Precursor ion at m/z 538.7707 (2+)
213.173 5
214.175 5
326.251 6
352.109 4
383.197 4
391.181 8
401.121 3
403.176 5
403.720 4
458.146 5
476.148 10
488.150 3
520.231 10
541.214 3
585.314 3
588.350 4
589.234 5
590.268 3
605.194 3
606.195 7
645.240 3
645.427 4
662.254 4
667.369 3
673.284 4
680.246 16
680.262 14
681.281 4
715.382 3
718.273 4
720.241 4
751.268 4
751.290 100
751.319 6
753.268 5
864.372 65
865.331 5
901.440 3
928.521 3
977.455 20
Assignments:
y3	391.181
y4	520.231
y5	680.262
y6	751.290
y7	864.372
y8	977.455
y5-H2O	662.254
Matches:
1) VLIAC(cam)EDEK 99%
Calculated mass: 1075.5220 Da
Precursor error: +4.5 ppm
Share of listed intensity explained: 59%
Backbone bonds with an ion: 6 of 8
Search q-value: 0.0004

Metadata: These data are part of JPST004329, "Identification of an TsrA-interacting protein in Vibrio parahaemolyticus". The sample: organism: Vibrio parahaemolyticus; strain: RIMD2210633. Digestion of the proteins employed trypsin.